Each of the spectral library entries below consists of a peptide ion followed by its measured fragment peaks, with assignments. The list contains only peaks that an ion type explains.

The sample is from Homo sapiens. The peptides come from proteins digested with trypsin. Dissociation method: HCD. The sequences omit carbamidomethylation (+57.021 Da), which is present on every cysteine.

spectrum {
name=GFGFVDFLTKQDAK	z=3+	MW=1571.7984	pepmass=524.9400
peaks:
120.08:1.000 "imm F",
129.10:0.234 "y1-H2O",
130.09:0.086 "y1-NH3",
147.11:0.072 "y1",
177.10:0.701 "a2",
200.14:0.018 "y2-H2O",
201.12:0.038 "y2-NH3",
205.10:0.184 "b2",
218.15:0.094 "y2",
261.16:0.022 "int FL",
262.12:0.023 "b3",
443.22:0.024 "y4-H2O",
589.33:0.031 "y5",
690.37:0.096 "y6",
803.46:0.037 "y7",
950.52:0.063 "y8",
1065.55:0.065 "y9"
}
Confidence in the match: confident

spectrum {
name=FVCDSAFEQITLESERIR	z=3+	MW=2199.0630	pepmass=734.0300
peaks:
101.07:0.101 "imm Q",
102.06:0.094 "imm E",
120.08:1.000 "imm F",
133.04:0.094 "imm C(cam)",
175.12:0.221 "y1",
219.15:0.359 "a2",
247.14:0.076 "b2",
622.85:0.070 "y10++",
660.38:0.030 "y5",
687.37:0.033 "y11++",
760.90:0.111 "y12++",
772.38:0.030 "y6-NH3",
796.43:0.064 "y13++",
839.94:0.176 "y14++",
840.45:0.261 "y14++ isotope",
897.45:0.146 "y15++",
977.47:0.188 "y16++",
986.52:0.084 "y8-NH3",
1099.62:0.030 "y9-NH3"
}
Confidence in the match: confident

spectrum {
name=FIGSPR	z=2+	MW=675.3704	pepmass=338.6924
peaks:
112.09:0.011 "imm R-NH3",
120.08:0.658 "imm F",
158.09:0.028 "y1-NH3",
175.12:0.097 "y1",
233.16:0.495 "a2",
255.15:0.224 "y2-NH3",
261.16:0.027 "b2",
272.17:0.059 "y2",
341.19:0.012 "y3-H2O",
359.20:0.023 "y3",
398.21:0.230 "y4-H2O",
416.23:1.000 "y4",
529.31:0.160 "y5"
}
Confidence in the match: confident

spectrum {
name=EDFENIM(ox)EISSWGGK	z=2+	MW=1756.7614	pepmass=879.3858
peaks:
129.10:0.174 "y1-H2O",
130.09:0.046 "y1-NH3",
147.11:0.153 "y1",
201.12:0.044 "int IS",
204.13:0.163 "y2",
217.08:0.069 "a2",
226.08:0.051 "int EN-H2O",
227.06:0.144 "b2-H2O",
228.13:0.049 "int NI",
244.09:0.069 "int EN",
245.08:0.455 "b2",
249.12:0.044 "int FE-CO",
261.15:0.622 "y3",
277.12:0.408 "int FE",
374.13:0.307 "b3-H2O",
390.17:0.092 "int IM(ox)E",
391.16:0.097 "int FEN",
392.15:0.254 "b3",
447.23:0.275 "y4",
503.18:0.094 "b4-H2O",
521.18:0.067 "b4",
534.26:0.311 "y5",
617.22:0.085 "b5-H2O",
618.21:0.170 "b5-NH3",
621.30:1.000 "y6",
635.23:0.086 "b5",
730.30:0.300 "b6-H2O",
734.38:0.386 "y7",
748.31:0.091 "b6",
845.41:0.072 "y8-H2O",
863.43:0.492 "y8",
992.46:0.068 "y9-H2O",
1010.46:0.852 "y9",
1059.54:0.196 "y10-CH4SO",
1123.55:0.295 "y10",
1237.58:0.295 "y11",
1366.63:0.145 "y12"
}
Confidence in the match: confident